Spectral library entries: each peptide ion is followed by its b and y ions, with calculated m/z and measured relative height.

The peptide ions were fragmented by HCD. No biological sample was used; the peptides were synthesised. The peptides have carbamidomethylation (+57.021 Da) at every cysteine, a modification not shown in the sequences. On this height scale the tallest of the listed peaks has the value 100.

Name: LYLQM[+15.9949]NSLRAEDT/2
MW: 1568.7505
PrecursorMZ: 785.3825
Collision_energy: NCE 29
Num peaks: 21
120.066 7 y1
235.092 15 y2
277.155 100 b2
390.239 12 b3
435.172 4 y4
518.297 5 b4
568.300 3 b9^2+
590.767 11 y10^2+
591.273 30 y5
603.819 4 b10^2+
647.309 12 y11^2+
668.340 4 b11^2+
704.357 10 y6
725.853 7 b12^2+
791.389 19 y7
905.432 33 y8
1052.468 36 y9
1135.593 4 b9
1180.526 28 y10
1206.630 4 b10
1293.610 23 y11

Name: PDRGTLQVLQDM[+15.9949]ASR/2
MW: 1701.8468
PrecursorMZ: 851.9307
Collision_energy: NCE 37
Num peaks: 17
175.119 62 y1
213.087 8 b2
262.151 23 y2
333.188 23 y3
369.188 31 b3
384.704 8 b7^2+
434.238 15 b8^2+
480.223 38 y4
612.323 23 b11^2+
640.341 15 b6
745.891 23 y13^2+
768.400 31 b7
836.393 8 y7
867.468 31 b8
980.552 23 b9
1108.611 15 b10
1223.638 100 b11

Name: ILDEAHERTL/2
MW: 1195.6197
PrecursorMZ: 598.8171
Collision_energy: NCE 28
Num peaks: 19
227.175 18 b2
233.150 6 y2
328.180 4 y5^2+
342.202 13 b3
363.698 4 y6^2+
389.251 10 y3
428.220 12 y7^2+
471.245 6 b4
482.746 8 b8^2+
485.733 55 y8^2+
518.293 21 y4
533.270 15 b9^2+
542.282 82 b5
655.352 41 y5
679.341 7 b6
726.389 28 y6
855.432 25 y7
970.459 100 y8
1083.543 19 y9

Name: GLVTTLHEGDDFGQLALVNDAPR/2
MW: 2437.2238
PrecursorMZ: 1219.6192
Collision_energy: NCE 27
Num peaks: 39
175.119 8 y1
270.181 5 b3
272.172 21 y2
343.209 100 y3
371.229 6 b4
458.236 7 y4
472.277 5 b5
572.279 45 y5
585.361 10 b6
671.347 25 y6
722.420 44 b7
784.431 27 y7
851.462 56 b8
855.468 29 y8
908.484 10 b9
927.442 64 y17^2+
968.552 13 y9
983.984 16 y18^2+
1023.511 29 b10
1034.508 15 y19^2+
1085.032 34 y20^2+
1096.611 8 y10
1134.566 16 y21^2+
1138.537 34 b11
1153.632 20 y11
1285.606 12 b12
1300.701 40 y12
1415.728 26 y13
1470.686 12 b14
1530.755 9 y14
1583.770 15 b15
1587.776 48 y15
1654.807 12 b16
1716.819 29 y16
1767.891 7 b17
1853.878 32 y17
1866.960 13 b18
1966.962 4 y18
1981.003 5 b19

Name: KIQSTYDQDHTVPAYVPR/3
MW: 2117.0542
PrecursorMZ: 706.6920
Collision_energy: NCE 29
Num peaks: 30
175.119 7 y1
242.186 7 b2
272.172 9 y2
351.700 6 y6^2+
370.245 4 b3
371.240 4 y3
457.277 1 b4
520.288 5 y9^2+
534.303 3 y4
605.341 4 y5
608.783 13 b10^2+
659.307 21 b11^2+
699.344 3 y12^2+
702.393 100 y6
708.841 10 b12^2+
721.388 2 b6
780.876 3 y13^2+
801.462 16 y7
831.400 4 y14^2+
836.415 5 b7
874.418 1 b15^2+
874.916 13 y15^2+
902.509 15 y8
938.945 11 y16^2+
964.473 1 b8
972.479 3 b17^2+
995.487 8 y17^2+
1039.568 3 y9
1079.500 6 b9
1154.595 2 y10

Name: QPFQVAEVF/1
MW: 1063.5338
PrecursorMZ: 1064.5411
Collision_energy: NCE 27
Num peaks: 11
226.119 6 b2
265.155 6 y2
373.187 100 b3
465.234 3 y4
501.246 31 b4
600.314 61 b5
671.351 33 b6
692.361 8 y6
800.394 69 b7
899.462 69 b8
936.483 6 y8

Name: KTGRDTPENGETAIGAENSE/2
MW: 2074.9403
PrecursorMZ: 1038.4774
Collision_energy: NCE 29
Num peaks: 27
235.092 25 y2
349.135 50 y3
478.178 25 y4
549.215 25 y5
558.299 88 b5
606.237 100 y6
643.802 25 b12^2+
659.347 62 b6
679.321 88 b13^2+
719.321 75 y7
735.863 75 b14^2+
764.374 50 b15^2+
790.358 38 y8
799.892 75 b16^2+
864.413 100 b17^2+
885.442 50 b8
891.405 25 y9
921.435 100 b18^2+
964.951 75 b19^2+
974.430 12 y19^2+
999.485 50 b9
1020.448 25 y10
1056.507 12 b10
1185.549 50 b11
1286.597 12 b12
1357.634 38 b13
1470.718 50 b14

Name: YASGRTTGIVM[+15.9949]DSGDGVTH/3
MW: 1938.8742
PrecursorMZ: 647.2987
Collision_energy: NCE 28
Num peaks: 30
156.077 42 y1
207.111 53 y4^2+
235.108 30 b2
257.124 46 y2
322.140 2 b3
356.193 3 y3
397.693 6 b8^2+
413.214 23 y4
454.235 13 b9^2+
467.682 25 y9^2+
503.769 8 b10^2+
517.216 24 y10^2+
528.241 9 y5
535.262 3 b5
577.287 5 b11^2+
585.263 33 y6
634.801 3 b12^2+
636.310 2 b6
672.295 39 y7
737.358 5 b7
787.322 68 y8
794.379 37 b8
809.878 5 y16^2+
853.394 61 y17^2+
888.913 20 y18^2+
907.463 100 b9
934.357 46 y9
1006.532 43 b10
1033.426 12 y10
1153.567 1 b11

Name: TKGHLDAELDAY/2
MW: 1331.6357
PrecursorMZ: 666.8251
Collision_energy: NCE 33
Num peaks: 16
182.081 100 y1
230.150 7 b2
253.118 31 y2
362.193 7 b7^2+
424.230 11 b4
426.714 26 b8^2+
483.256 16 b9^2+
537.314 14 b5
540.770 57 b10^2+
576.288 24 b11^2+
652.341 14 b6
723.378 16 b7
852.421 48 b8
965.505 23 b9
1080.532 39 b10
1151.569 20 b11